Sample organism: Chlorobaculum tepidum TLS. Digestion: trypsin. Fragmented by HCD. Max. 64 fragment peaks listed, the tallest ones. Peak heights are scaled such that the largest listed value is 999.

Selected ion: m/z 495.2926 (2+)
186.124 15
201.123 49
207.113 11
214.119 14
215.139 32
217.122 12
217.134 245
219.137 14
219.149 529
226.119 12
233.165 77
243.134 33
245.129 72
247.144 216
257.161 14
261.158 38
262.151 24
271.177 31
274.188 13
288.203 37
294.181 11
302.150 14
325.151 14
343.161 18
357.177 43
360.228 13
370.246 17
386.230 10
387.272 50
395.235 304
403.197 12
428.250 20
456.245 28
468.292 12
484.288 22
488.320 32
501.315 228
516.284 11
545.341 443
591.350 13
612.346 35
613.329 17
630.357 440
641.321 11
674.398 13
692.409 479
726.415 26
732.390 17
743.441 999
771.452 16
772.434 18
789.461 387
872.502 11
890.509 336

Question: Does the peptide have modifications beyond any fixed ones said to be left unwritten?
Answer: None.

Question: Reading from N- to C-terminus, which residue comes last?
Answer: Arginine, i.e. R.

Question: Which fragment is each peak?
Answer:
- b2, 201.123
- y2-17, 257.161
- y2, 274.188
- internal-PFG, 302.150
- y3-17, 370.246
- y7-18(2+), 386.230
- y3, 387.272
- y7(2+), 395.235
- internal-PFGT, 403.197
- y4, 488.320
- internal-PFGTI, 516.284
- y5, 545.341
- y6-18, 674.398
- y6, 692.409
- y7-18, 771.452
- y7-17, 772.434
- y7, 789.461

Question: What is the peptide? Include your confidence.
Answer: SLPFGTIVR, near certain, 99%

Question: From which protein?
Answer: Probable endolytic peptidoglycan transglycosylase RlpA (rlpA-1, Q8KAS8), residues 100 to 108.

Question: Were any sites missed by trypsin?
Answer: None were missed.

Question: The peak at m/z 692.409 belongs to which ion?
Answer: The ion at m/z 692.409 is y6, corresponding to the last 6 residues (FGTIVR), charge 1+.